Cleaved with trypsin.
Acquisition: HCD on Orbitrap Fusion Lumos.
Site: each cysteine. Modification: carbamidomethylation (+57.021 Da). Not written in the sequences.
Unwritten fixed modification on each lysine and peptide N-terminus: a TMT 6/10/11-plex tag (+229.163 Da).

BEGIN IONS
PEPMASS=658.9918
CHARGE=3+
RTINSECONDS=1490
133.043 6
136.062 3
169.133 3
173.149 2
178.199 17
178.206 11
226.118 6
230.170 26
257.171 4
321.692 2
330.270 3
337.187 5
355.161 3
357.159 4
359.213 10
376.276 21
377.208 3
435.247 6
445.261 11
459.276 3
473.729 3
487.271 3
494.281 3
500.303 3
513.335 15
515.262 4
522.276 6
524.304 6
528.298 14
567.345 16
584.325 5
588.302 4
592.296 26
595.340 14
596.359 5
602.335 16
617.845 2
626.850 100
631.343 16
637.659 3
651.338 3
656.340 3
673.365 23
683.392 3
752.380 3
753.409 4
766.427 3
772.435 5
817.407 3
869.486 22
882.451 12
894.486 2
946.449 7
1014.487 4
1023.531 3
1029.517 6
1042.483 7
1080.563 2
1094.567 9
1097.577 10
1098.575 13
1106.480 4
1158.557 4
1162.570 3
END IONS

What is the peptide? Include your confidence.
SQM(+15.99)PQECPVCHK [99%]

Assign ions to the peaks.
y1 +K at 376.276, y2 +H at 513.335, y2 2+ at 257.171, y3 +C at 673.365, y3 2+ at 337.187, y4 +V at 772.435, y5 +P at 869.486, y5 2+ at 435.247, y6 +C at 1029.517, y6 2+ at 515.262, y7 +E at 1158.557, b2 +SQ at 445.261, b3 +M(+15.99) at 592.296, b5 +PQ at 817.407, b6 +E at 946.449, b7 +C at 1106.480, y3-NH3 at 656.340, b3-CH4SO at 528.298, b5-CH4SO at 753.409, b6-CH4SO at 882.451, b7-CH4SO at 1042.483, prec-CH4SO 3+ at 637.659, PQE internal at 355.161, CPV internal at 357.159, immonium C(cam) at 133.043, tag ion at 230.170

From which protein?
Zinc finger and BTB domain-containing protein 7B (Zbtb7b, Q64321), residues 346 to 357.

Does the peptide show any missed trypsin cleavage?
No missed sites.